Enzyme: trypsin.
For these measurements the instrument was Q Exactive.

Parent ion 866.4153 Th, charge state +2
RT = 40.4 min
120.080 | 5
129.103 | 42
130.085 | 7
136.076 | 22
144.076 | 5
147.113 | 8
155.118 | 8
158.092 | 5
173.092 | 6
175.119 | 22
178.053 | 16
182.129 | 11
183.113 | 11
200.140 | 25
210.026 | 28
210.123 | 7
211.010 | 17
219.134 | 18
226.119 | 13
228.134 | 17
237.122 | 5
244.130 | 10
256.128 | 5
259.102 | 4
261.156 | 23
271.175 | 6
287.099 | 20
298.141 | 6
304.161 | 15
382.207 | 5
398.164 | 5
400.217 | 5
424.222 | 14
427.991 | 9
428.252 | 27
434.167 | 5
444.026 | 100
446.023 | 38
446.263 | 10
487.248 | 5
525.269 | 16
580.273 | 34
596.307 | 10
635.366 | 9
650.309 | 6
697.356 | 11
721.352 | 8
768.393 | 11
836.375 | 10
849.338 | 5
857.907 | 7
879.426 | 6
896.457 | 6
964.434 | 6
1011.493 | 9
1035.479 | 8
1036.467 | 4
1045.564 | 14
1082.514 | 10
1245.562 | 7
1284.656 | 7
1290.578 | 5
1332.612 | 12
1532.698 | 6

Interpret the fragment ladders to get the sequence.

A neutral mass of 1730.816 Da follows from the precursor at m/z 866.4153 with charge 2+.

Beginning at water plus a proton (19.018), read the y ions from the C-terminus:
y1 147.113: +128.095 = K
y2 261.156: +114.043 = N
y3 424.222: +163.066 = Y
y4 525.269: +101.047 = T
y5 596.307: +71.038 = A
y6 697.356: +101.049 = T
y7 768.393: +71.037 = A
y8 896.457: +128.064 = Q
y9 1011.493: +115.036 = D
y10 1082.514: +71.021 = A
y11 1245.562: +163.048 = Y
y12 1332.612: +87.050 = S
y14 1532.698: +200.086 = a gap that may be A + E (this step gives no order)
How far from the last y ion to MH+? 199.13 = a gap that may be A + K (this step gives no order)

b series read N-terminus first; origin at a proton (1.007):
b2 200.140: +199.133 = a gap that may be A + K (this step gives no order)
b3 271.175: +71.035 = A
b4 400.217: +129.042 = E
b5 487.248: +87.031 = S
b6 650.309: +163.061 = Y
b7 721.352: +71.043 = A
b8 836.375: +115.023 = D
b9 964.434: +128.059 = Q
b10 1035.479: +71.045 = A

The steps fix (199.133 Da)AESYADQATATYNK, where a mass stands for residues that they leave open.

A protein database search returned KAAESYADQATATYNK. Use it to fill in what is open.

KA weighs 199.132, for the gap of 199.133.
Peptide mass: 1730.811 Da (calculated).

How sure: firm
Ions assigned:
- 129.103: y1-H2O
- 200.140: b2
- 261.156: y2
- 136.076: Y immonium
- 525.269: y4
- 424.222: y3
- 1332.612: y12
- 183.113: b2-NH3
- 182.129: b2-H2O
- 768.393: y7
- 697.356: y6
- 836.375: b8
- 244.130: y2-NH3
- 1082.514: y10
- 596.307: y5
- 1011.493: y9
- 1035.479: b10
- 147.113: y1
- 721.352: b7
- 1245.562: y11
- 130.085: y1-NH3
- 857.907: precursor-NH3 2+
- 271.175: b3
- 1532.698: y14
- 964.434: b9
- 896.457: y8
- 650.309: b6
- 879.426: y8-NH3
- 382.207: b4-H2O
- 1290.578: b13-H2O
- 400.217: b4
- 487.248: b5